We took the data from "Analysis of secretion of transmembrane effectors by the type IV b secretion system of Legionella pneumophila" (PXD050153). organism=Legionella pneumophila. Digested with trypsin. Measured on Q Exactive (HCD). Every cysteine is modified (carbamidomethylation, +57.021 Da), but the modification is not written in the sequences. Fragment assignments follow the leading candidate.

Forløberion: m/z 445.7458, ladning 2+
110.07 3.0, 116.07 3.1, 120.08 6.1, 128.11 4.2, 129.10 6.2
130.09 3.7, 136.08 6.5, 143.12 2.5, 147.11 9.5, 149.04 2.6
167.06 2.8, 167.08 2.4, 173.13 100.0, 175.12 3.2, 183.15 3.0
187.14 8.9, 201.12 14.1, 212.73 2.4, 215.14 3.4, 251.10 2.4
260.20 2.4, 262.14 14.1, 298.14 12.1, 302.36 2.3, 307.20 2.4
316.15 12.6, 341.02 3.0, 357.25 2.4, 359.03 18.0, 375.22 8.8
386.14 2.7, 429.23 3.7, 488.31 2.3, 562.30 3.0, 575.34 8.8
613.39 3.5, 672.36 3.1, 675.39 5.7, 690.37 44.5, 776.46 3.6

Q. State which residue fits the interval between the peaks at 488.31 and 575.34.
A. The residue matching the gap of 87.03 is serine (S), residue mass 87.03.

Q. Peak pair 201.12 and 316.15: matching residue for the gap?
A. The two peaks differ by 115.03; this matches aspartate (D), residue mass 115.03.

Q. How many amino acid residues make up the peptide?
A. 8 residues in total.

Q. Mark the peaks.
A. 129.10 -> y1-H2O, 130.09 -> y1-NH3, 147.11 -> y1, 173.13 -> a2, 201.12 -> b2, 262.14 -> y2, 298.14 -> b3-H2O, 316.15 -> b3, 375.22 -> y3, 429.23 -> IDSL internal, 488.31 -> y4, 575.34 -> y5, 672.36 -> y6-H2O, 690.37 -> y6

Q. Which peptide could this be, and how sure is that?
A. SIDSLIDK (99%)

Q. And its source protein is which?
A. Beta-lactamase family protein (I8Y58_001943, A0AAN5R5L0), residues 31 to 38; number of other genes with the same peptide: 2.

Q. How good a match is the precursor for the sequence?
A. The mass error is +1.6 ppm, as the calculated m/z is 445.7451.

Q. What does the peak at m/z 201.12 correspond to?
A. Peak at m/z 201.12, assigned b2: the first 2 residues (SI), charge 1+.

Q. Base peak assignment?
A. The ion at m/z 173.13 is a2, corresponding to the first 2 residues (SI), charge 1+, minus CO.